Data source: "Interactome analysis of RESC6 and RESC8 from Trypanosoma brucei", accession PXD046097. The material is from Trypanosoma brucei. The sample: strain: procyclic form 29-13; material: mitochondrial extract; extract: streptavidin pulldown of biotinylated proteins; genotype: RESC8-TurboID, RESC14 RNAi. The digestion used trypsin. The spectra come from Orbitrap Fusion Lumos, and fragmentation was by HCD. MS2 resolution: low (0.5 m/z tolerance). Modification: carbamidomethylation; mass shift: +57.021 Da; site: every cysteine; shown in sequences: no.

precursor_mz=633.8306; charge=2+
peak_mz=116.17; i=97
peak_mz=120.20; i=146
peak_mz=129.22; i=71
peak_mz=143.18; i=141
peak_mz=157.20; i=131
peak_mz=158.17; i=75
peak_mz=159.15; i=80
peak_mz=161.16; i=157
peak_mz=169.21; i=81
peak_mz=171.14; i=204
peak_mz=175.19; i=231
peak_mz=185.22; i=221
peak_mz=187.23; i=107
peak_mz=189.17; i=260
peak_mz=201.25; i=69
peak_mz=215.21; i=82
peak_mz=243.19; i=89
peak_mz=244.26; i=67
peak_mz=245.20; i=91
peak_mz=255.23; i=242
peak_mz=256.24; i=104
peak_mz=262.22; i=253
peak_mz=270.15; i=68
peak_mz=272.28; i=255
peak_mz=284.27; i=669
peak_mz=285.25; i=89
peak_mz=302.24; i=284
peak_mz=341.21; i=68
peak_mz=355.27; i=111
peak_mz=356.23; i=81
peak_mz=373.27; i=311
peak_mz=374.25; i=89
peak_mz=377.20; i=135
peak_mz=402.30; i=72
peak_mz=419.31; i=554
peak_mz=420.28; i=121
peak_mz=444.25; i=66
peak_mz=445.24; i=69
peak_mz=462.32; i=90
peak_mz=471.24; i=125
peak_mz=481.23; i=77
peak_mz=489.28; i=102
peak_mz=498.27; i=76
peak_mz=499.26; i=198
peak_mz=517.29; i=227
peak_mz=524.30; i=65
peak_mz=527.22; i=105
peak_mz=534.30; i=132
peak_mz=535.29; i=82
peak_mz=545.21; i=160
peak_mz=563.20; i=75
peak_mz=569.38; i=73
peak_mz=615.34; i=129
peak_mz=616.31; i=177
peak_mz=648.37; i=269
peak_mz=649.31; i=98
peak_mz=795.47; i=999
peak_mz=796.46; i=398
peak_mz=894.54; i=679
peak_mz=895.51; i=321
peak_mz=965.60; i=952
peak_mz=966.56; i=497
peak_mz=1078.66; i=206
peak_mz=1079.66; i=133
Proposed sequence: STIAVFNDFPR
Match probability: 0.99
Modifications: none
Theoretical neutral mass: 1265.6404 Da
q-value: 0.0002
Species: Trypanosoma brucei
Residues whose order the peaks leave open: S1-T2
Ions assigned:
peak_mz=116.17; i=97; ann=unknown
peak_mz=120.20; i=146; ann=imm(F)
peak_mz=129.22; i=71; ann=unknown
peak_mz=143.18; i=141; ann=unknown
peak_mz=157.20; i=131; ann=y1-H2O
peak_mz=158.17; i=75; ann=unknown
peak_mz=159.15; i=80; ann=unknown
peak_mz=161.16; i=157; ann=a2
peak_mz=169.21; i=81; ann=unknown
peak_mz=171.14; i=204; ann=b2-H2O
peak_mz=175.19; i=231; ann=y1
peak_mz=185.22; i=221; ann=unknown
peak_mz=187.23; i=107; ann=unknown
peak_mz=189.17; i=260; ann=b2
peak_mz=201.25; i=69; ann=unknown
peak_mz=215.21; i=82; ann=unknown
peak_mz=243.19; i=89; ann=unknown
peak_mz=244.26; i=67; ann=unknown
peak_mz=245.20; i=91; ann=unknown
peak_mz=255.23; i=242; ann=y2-NH3
peak_mz=256.24; i=104; ann=unknown
peak_mz=262.22; i=253; ann=unknown
peak_mz=270.15; i=68; ann=unknown
peak_mz=272.28; i=255; ann=y2
peak_mz=284.27; i=669; ann=b3-H2O
peak_mz=285.25; i=89; ann=unknown
peak_mz=302.24; i=284; ann=b3
peak_mz=341.21; i=68; ann=unknown
peak_mz=355.27; i=111; ann=b4-H2O
peak_mz=356.23; i=81; ann=unknown
peak_mz=373.27; i=311; ann=b4
peak_mz=374.25; i=89; ann=b4 M+1
peak_mz=377.20; i=135; ann=unknown
peak_mz=402.30; i=72; ann=y3-NH3
peak_mz=419.31; i=554; ann=y3
peak_mz=420.28; i=121; ann=y3 M+1
peak_mz=444.25; i=66; ann=unknown
peak_mz=445.24; i=69; ann=unknown
peak_mz=462.32; i=90; ann=unknown
peak_mz=471.24; i=125; ann=unknown
peak_mz=481.23; i=77; ann=unknown
peak_mz=489.28; i=102; ann=unknown
peak_mz=498.27; i=76; ann=unknown
peak_mz=499.26; i=198; ann=unknown
peak_mz=517.29; i=227; ann=y4-NH3
peak_mz=524.30; i=65; ann=unknown
peak_mz=527.22; i=105; ann=unknown
peak_mz=534.30; i=132; ann=y4
peak_mz=535.29; i=82; ann=unknown
peak_mz=545.21; i=160; ann=unknown
peak_mz=563.20; i=75; ann=unknown
peak_mz=569.38; i=73; ann=unknown
peak_mz=615.34; i=129; ann=unknown
peak_mz=616.31; i=177; ann=unknown
peak_mz=648.37; i=269; ann=y5
peak_mz=649.31; i=98; ann=y5 M+1
peak_mz=795.47; i=999; ann=y6
peak_mz=796.46; i=398; ann=y6 M+1
peak_mz=894.54; i=679; ann=y7
peak_mz=895.51; i=321; ann=y7 M+1
peak_mz=965.60; i=952; ann=y8
peak_mz=966.56; i=497; ann=y8 M+1
peak_mz=1078.66; i=206; ann=y9
peak_mz=1079.66; i=133; ann=y9 M+1